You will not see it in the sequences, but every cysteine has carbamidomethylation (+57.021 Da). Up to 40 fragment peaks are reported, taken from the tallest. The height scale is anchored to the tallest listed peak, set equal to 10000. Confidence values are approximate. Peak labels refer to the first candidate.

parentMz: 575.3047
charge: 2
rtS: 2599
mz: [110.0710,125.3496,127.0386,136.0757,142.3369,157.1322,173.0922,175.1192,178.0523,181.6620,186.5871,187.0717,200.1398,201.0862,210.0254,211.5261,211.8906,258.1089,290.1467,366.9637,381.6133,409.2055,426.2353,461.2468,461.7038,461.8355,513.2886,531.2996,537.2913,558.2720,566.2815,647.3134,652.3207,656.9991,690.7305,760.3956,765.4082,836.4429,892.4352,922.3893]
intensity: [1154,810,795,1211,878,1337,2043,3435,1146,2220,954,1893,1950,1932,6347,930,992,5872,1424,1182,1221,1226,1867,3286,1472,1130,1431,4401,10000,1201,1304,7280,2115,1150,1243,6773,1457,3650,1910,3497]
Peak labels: 175.1192 y1, 537.2913 y4, 652.3207 y5, 765.4082 y6, 836.4429 y7, 201.0862 b2, 173.0922 a2, 110.0710 imm(H)
Best match: EAIAIDPQHR 99%
Formula: C49H80N16O16 | Calculated monoisotopic mass: 1148.5938 Da | Share of listed intensity explained: 27% | Backbone bonds with an ion: 6 of 9 | Protein's organism: Mycobacterium tuberculosis | Measured neutral mass: 1148.595 Da | Stretches of unproven order: E1-A2, P7-H9
Further peaks fit a co-eluting peptide: ADAMLADAQSR, 2+, precursor 574.77. Ions: 187.0717 b2, 258.1089 b3, 461.2468 y4, 647.3134 y6, 760.3956 y7

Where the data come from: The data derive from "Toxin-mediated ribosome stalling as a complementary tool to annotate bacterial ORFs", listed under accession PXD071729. organism=Mycobacterium tuberculosis H37Rv. The digestion used trypsin. For these measurements the instrument was Orbitrap Eclipse.